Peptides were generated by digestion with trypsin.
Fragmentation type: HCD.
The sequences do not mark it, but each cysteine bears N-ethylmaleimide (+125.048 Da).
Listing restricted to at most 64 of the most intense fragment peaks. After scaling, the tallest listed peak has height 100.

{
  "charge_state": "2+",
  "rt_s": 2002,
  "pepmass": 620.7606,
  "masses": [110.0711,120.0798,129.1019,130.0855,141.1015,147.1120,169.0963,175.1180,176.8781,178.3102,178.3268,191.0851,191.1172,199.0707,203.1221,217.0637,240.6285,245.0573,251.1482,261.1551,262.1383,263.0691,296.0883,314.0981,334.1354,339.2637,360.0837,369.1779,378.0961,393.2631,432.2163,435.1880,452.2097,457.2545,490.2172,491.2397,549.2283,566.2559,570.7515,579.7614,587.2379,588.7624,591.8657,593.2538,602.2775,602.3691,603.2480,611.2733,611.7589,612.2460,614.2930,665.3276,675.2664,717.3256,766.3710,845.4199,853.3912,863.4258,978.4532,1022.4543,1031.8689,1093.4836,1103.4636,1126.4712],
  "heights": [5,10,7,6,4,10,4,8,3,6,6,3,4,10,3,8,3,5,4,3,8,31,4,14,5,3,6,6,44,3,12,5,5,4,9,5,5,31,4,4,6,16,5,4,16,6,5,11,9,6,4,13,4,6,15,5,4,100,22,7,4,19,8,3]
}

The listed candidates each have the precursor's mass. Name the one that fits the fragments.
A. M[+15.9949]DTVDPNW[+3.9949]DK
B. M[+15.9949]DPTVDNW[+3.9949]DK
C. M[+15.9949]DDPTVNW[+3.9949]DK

C
How many b and y ions does each candidate match? 8 for A, 8 for B and 13 for C.

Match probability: 0.90
Assignments:
y7 863.4258
b3 378.0961
y4 566.2559
b2 263.0691
y8 978.4532
y9 1093.4836
parent-CH4SO(2+) 588.7624
y6 766.3710
b3-CH4SO 314.0981
y5 665.3276
y7(2+) 432.2163
y1 147.1120
b2-CH4SO 199.0707
parent-H2O(2+) 611.7589
y2 262.1383
y1-H2O 129.1019
b3-H2O 360.0837
parent-NH3(2+) 612.2460
y1-NH3 130.0855
y4-NH3 549.2283
y3 452.2097
y3-NH3 435.1880
y7-H2O 845.4199
b2-H2O 245.0573
b6 675.2664